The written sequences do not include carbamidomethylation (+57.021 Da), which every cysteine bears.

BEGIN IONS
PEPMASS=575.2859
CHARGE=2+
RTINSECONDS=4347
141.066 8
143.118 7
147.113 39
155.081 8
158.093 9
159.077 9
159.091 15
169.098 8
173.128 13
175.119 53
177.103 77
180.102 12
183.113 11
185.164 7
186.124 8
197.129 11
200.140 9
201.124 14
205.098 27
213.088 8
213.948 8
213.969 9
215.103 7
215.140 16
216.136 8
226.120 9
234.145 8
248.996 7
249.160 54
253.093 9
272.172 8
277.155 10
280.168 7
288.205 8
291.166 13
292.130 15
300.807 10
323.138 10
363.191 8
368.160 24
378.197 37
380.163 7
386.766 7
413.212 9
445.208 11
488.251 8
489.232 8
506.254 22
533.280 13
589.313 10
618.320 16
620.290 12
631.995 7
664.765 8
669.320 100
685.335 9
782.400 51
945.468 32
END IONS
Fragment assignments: 147.11 y1 +K; 234.15 y2 +S; 291.17 y3 +G; 378.20 y4 +S; 506.25 y5 +Q; 669.32 y6 +Y; 782.40 y7 +I; 945.47 y8 +Y; 205.10 b2 +GF; 368.16 b3 +Y; 216.14 y2-H2O; 488.25 y5-H2O; 489.23 y5-NH3; 177.10 a2; 249.16 int(YI-CO); 277.16 int(YI); 292.13 int(YQ)
Best candidate: GFYIYQSGSK (high, 90%)
Modifications: none; Formula: C54H76N12O16; Calculated monoisotopic mass: 1148.5502 Da; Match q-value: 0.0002; Organism: Rattus norvegicus; Observed mass: 1148.557 Da

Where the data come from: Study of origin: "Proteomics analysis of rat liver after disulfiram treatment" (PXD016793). Organism: Rattus norvegicus. Experimental condition: strain: Sprague-Dawley; material: liver; treatment: none (standard diet alone); dose: 0 mg/kg body weight; medium: standard diet; time: 12 weeks. The protein sample was treated with trypsin for digestion. How were the spectra acquired? On Q Exactive, using HCD.